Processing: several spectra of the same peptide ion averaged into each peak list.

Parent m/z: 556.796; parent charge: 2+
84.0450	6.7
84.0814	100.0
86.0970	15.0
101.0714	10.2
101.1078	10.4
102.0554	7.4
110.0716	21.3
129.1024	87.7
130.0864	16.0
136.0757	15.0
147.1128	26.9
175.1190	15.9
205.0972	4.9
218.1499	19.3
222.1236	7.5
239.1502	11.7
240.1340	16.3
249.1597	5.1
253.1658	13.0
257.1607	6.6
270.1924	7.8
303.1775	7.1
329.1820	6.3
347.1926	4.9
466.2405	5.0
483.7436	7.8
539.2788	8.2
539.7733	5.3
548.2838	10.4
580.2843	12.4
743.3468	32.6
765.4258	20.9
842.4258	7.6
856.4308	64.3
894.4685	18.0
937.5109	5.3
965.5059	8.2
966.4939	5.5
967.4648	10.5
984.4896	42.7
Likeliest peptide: KQLYNYQR (almost certain)
Mods: none | Monoisotopic mass: 1111.5774 Da | Share of listed intensity explained: 56% | Bond coverage: 7 of 7 | Taxon: Escherichia coli | Stretches of unproven order: none
Fragment assignments:
84.0450	6.7 = imm. Q-NH3
84.0814	100.0 = imm. K-NH3
86.0970	15.0 = imm. L/I
101.0714	10.2 = imm. Q
101.1078	10.4 = a1
102.0554	7.4 = n/a
110.0716	21.3 = n/a
129.1024	87.7 = n/a
130.0864	16.0 = n/a
136.0757	15.0 = imm. Y
147.1128	26.9 = n/a
175.1190	15.9 = y1
205.0972	4.9 = n/a
218.1499	19.3 = n/a
222.1236	7.5 = n/a
239.1502	11.7 = b2-H2O
240.1340	16.3 = b2-NH3
249.1597	5.1 = n/a
253.1658	13.0 = n/a
257.1607	6.6 = b2
270.1924	7.8 = n/a
303.1775	7.1 = y2
329.1820	6.3 = n/a
347.1926	4.9 = n/a
466.2405	5.0 = y3
483.7436	7.8 = n/a
539.2788	8.2 = n/a
539.7733	5.3 = n/a
548.2838	10.4 = precursor-NH3 2+
580.2843	12.4 = y4
743.3468	32.6 = y5
765.4258	20.9 = n/a
842.4258	7.6 = n/a
856.4308	64.3 = y6
894.4685	18.0 = n/a
937.5109	5.3 = n/a
965.5059	8.2 = n/a
966.4939	5.5 = n/a
967.4648	10.5 = y7-NH3
984.4896	42.7 = y7

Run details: The sample was prepared from Escherichia coli. Fragmentation used: HCD.